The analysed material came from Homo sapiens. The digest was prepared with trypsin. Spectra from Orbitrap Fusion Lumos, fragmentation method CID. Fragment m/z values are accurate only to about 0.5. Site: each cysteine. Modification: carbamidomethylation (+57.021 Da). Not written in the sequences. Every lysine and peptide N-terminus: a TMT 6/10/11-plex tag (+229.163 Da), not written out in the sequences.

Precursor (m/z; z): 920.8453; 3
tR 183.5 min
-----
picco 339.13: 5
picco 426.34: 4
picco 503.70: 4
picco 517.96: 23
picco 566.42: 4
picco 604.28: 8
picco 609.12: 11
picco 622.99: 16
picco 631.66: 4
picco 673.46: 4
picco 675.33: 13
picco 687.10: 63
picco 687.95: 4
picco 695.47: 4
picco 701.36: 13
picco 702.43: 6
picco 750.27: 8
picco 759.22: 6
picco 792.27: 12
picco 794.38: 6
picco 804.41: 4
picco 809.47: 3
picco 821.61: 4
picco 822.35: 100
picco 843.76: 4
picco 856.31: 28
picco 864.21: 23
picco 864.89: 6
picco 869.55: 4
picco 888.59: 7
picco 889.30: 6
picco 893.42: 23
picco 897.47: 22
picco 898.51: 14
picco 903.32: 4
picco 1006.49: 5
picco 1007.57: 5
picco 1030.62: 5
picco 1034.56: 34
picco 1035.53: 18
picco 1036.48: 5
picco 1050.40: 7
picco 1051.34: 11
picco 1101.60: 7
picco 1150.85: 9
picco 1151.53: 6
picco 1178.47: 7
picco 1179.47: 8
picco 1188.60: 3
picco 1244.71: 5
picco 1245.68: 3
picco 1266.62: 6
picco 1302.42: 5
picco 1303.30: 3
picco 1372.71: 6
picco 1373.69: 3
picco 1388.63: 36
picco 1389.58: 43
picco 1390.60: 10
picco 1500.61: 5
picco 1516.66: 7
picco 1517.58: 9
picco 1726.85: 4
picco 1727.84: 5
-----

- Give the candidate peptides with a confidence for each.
  1) PVFQPVHPIQPIQMPAFTTVQR: very high, 99%

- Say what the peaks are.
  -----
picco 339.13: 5 [unknown]
picco 426.34: 4 [b2]
picco 503.70: 4 [unknown]
picco 517.96: 23 [b7^2]
picco 566.42: 4 [b8^2]
picco 604.28: 8 [y5]
picco 609.12: 11 [unknown]
picco 622.99: 16 [b9^2]
picco 631.66: 4 [unknown]
picco 673.46: 4 [unknown]
picco 675.33: 13 [unknown]
picco 687.10: 63 [b10^2]
picco 687.95: 4 [unknown]
picco 695.47: 4 [unknown]
picco 701.36: 13 [b4]
picco 702.43: 6 [b4 M+1]
picco 750.27: 8 [unknown]
picco 759.22: 6 [unknown]
picco 792.27: 12 [b12^2]
picco 794.38: 6 [unknown]
picco 804.41: 4 [y7-H2O]
picco 809.47: 3 [unknown]
picco 821.61: 4 [unknown]
picco 822.35: 100 [y7]
picco 843.76: 4 [unknown]
picco 856.31: 28 [b13^2]
picco 864.21: 23 [y15^2]
picco 864.89: 6 [unknown]
picco 869.55: 4 [unknown]
picco 888.59: 7 [unknown]
picco 889.30: 6 [unknown]
picco 893.42: 23 [unknown]
picco 897.47: 22 [b6]
picco 898.51: 14 [b6 M+1]
picco 903.32: 4 [unknown]
picco 1006.49: 5 [unknown]
picco 1007.57: 5 [unknown]
picco 1030.62: 5 [y18^2]
picco 1034.56: 34 [b7]
picco 1035.53: 18 [b7 M+1]
picco 1036.48: 5 [unknown]
picco 1050.40: 7 [y9]
picco 1051.34: 11 [unknown]
picco 1101.60: 7 [unknown]
picco 1150.85: 9 [unknown]
picco 1151.53: 6 [unknown]
picco 1178.47: 7 [y10]
picco 1179.47: 8 [unknown]
picco 1188.60: 3 [unknown]
picco 1244.71: 5 [b9]
picco 1245.68: 3 [b9 M+1]
picco 1266.62: 6 [unknown]
picco 1302.42: 5 [unknown]
picco 1303.30: 3 [unknown]
picco 1372.71: 6 [b10]
picco 1373.69: 3 [b10 M+1]
picco 1388.63: 36 [y12]
picco 1389.58: 43 [unknown]
picco 1390.60: 10 [unknown]
picco 1500.61: 5 [unknown]
picco 1516.66: 7 [y13]
picco 1517.58: 9 [unknown]
picco 1726.85: 4 [y15]
picco 1727.84: 5 [y15 M+1]
-----

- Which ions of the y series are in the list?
  y5, y7, y9, y10, y12, y13, y15 and y18.

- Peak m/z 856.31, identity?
  m/z 856.31 corresponds to b13^2, i.e. the first 13 residues (PVFQPVHPIQPIQ), charge 2+.

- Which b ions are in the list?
  b2, b4, b6, b7, b8, b9, b10, b12 and b13.

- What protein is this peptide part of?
  CCR4-NOT transcription complex subunit 10 (CNOT10, Q9H9A5), residues 722 to 743.